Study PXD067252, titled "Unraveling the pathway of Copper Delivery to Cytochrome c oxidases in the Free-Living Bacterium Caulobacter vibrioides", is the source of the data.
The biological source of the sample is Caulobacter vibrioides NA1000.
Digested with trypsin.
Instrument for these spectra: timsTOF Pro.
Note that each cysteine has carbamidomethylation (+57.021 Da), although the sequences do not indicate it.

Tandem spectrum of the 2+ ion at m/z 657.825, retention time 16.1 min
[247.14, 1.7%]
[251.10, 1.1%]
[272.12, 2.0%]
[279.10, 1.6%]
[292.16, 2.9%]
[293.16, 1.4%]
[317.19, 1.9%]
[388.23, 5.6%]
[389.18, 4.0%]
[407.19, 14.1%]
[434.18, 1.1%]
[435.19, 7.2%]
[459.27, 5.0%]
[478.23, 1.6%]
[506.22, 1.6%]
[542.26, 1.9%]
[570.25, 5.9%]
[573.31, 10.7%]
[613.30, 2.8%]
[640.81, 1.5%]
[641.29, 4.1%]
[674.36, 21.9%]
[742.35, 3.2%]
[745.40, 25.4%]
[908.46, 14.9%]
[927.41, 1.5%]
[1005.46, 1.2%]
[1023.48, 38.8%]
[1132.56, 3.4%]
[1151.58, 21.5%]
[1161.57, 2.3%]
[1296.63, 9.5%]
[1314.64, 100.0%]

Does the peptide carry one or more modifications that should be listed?
None.

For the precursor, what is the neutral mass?
1313.635 Da [(m/z − 1.00728) × 2].

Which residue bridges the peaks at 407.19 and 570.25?
The separation is 163.06, consistent with tyrosine (Y) at residue mass 163.06.

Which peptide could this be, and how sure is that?
YKDYATNAAAAR, probability 99%

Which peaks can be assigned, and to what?
279.10: internal DY
292.16: b2
317.19: y3
388.23: y4
389.18: b3-H2O
407.19: b3
459.27: y5
478.23: internal KDYA
542.26: a4
570.25: b4
573.31: y6
613.30: a5
641.29: b5
674.36: y7
742.35: b6
745.40: y8
908.46: y9
927.41: b8
1005.46: y10-H2O
1023.48: y10
1151.58: y11
1314.64: precursor

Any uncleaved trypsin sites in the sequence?
After K2; 1 in total.